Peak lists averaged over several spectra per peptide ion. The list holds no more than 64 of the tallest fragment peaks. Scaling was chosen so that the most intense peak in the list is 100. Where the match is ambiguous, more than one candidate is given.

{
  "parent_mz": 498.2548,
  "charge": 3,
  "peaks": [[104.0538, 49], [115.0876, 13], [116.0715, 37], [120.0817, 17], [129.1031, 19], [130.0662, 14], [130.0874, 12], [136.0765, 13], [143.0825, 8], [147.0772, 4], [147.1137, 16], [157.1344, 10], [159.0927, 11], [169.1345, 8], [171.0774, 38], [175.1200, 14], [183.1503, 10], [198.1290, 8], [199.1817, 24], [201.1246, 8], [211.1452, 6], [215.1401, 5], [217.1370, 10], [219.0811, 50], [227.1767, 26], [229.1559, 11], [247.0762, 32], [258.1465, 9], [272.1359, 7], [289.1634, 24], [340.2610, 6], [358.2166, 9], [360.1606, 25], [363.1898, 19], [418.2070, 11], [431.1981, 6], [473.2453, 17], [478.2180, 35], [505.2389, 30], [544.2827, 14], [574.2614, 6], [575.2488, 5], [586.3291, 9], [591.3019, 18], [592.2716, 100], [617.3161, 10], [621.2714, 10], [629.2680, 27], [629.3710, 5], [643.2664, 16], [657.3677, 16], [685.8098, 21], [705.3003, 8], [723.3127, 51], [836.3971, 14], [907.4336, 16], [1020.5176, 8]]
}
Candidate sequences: {"DMLLLALMSSENR": 0.99}
Formula: C62H109N17O21S2; Theoretical neutral mass: 1491.7425 Da; Matched intensity: 55%; Bonds covered: 11 of 12; Protein's organism: Escherichia coli
Labelled peaks: y1 at 175.1200, y2 at 289.1634, y3 at 418.2070, y4 at 505.2389, y5 at 592.2716, y6 at 723.3127, y7 at 836.3971, y8 at 907.4336, y9 at 1020.5176, b2 at 247.0762, b3 at 360.1606, b4 at 473.2453, b5 at 586.3291, b6 at 657.3677, y2-NH3 at 272.1359, y5-H2O at 574.2614, y5-NH3 at 575.2488, y6-H2O at 705.3003, a2 at 219.0811, a6 at 629.3710, int LL-CO at 199.1817, int LL at 227.1767, int LLL at 340.2610, int MLL at 358.2166, imm M at 104.0538

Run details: Sample from Escherichia coli. Fragmentation was done with HCD.